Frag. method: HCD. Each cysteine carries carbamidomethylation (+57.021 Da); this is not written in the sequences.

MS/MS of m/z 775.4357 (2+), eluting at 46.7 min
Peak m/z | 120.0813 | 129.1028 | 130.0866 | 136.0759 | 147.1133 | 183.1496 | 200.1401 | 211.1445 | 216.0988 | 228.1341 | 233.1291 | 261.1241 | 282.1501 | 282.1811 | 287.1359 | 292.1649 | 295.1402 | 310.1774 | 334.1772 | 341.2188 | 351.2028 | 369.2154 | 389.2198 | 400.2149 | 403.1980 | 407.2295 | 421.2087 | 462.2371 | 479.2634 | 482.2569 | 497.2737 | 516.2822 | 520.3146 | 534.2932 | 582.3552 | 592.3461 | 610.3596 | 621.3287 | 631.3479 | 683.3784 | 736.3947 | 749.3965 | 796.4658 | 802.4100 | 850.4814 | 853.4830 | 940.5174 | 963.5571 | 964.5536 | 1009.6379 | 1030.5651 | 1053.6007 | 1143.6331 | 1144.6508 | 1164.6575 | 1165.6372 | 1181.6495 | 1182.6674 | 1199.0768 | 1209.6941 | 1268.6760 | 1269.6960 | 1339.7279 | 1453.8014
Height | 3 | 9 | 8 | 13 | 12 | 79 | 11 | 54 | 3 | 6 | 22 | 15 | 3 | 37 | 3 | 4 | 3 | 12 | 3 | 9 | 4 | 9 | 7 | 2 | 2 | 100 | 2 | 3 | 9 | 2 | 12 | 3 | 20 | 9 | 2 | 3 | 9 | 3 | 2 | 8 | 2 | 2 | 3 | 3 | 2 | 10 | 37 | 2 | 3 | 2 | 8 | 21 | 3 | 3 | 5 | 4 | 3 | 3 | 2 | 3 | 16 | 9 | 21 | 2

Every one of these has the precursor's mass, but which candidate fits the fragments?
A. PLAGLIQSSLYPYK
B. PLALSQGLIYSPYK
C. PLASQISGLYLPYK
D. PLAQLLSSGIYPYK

Result: C, PLASQISGLYLPYK.

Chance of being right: 99%
Labelled peaks: 147.1133 [y1] | 310.1774 [y2] | 407.2295 [y3] | 520.3146 [y4] | 683.3784 [y5] | 796.4658 [y6] | 853.4830 [y7] | 940.5174 [y8] | 1053.6007 [y9] | 1181.6495 [y10] | 1339.7279 [y12] | 211.1445 [b2] | 282.1811 [b3] | 369.2154 [b4] | 497.2737 [b5] | 610.3596 [b6] | 1030.5651 [b10] | 1143.6331 [b11] | 129.1028 [y1-H2O] | 130.0866 [y1-NH3] | 292.1649 [y2-H2O] | 389.2198 [y3-H2O] | 351.2028 [b4-H2O] | 479.2634 [b5-H2O] | 592.3461 [b6-H2O] | 736.3947 [b8-H2O] | 183.1496 [a2] | 341.2188 [a4] | 216.0988 [int. SQ] | 233.1291 [int. PY-CO] | 261.1241 [int. PY] | 287.1359 [int. ASQ] | 334.1772 [int. GLY] | 421.2087 [int. SGLY] | 136.0759 [immonium Y]